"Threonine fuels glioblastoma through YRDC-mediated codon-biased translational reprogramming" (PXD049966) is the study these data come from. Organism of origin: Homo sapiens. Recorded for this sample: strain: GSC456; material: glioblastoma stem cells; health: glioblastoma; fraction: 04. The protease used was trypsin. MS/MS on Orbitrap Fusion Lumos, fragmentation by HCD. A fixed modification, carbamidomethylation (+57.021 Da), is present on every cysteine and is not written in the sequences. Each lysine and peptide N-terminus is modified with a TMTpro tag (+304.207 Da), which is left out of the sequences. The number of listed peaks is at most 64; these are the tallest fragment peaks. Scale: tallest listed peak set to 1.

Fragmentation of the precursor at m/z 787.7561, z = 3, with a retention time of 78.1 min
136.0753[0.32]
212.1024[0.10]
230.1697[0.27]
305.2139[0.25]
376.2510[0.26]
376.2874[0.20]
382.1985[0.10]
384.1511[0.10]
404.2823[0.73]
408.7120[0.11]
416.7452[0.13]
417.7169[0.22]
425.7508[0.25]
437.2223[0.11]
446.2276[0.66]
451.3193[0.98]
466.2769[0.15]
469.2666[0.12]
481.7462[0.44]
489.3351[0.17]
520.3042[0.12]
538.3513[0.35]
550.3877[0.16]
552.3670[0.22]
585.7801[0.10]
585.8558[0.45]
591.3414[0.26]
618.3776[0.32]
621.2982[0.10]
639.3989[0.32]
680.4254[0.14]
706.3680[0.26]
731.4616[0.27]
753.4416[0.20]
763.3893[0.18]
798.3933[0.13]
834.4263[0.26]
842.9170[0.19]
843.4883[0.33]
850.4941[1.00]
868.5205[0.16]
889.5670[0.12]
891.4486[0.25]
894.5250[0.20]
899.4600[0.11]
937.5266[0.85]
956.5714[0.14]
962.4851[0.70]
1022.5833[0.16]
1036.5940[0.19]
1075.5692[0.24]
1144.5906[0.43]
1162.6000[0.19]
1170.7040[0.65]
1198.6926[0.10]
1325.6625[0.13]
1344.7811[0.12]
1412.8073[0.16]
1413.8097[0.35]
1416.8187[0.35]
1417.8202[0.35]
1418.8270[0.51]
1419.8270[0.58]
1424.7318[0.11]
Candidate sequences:
  SQAN[+0.9840]GAGALSYVSPNTSK	99%
Modified residues: deamidation on N4; Chemical formula: C89[13C]14H167N23[15N]4O35; Calculated mass: 2360.2469 Da; Explained intensity: 45%; Bonds covered: 16 of 17; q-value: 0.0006; Species: Homo sapiens; Precursor neutral mass: 2360.246 Da
Labelled peaks:
- imm(Y), 136.0753
- internal PN, 212.1024
- whole tag, 305.2139
- y5-H2O++, 416.7452
- y5++, 425.7508
- y1+, 451.3193
- y6++, 469.2666
- b2+, 520.3042
- y2+, 538.3513
- b3+, 591.3414
- y3+, 639.3989
- b4+, 706.3680
- y4+, 753.4416
- b5+, 763.3893
- b6+, 834.4263
- y5+, 850.4941
- b7+, 891.4486
- y6+, 937.5266
- b8+, 962.4851
- y7+, 1036.5940
- b9+, 1075.5692
- b10-H2O+, 1144.5906
- b10+, 1162.6000
- b11+, 1325.6625
- b12+, 1424.7318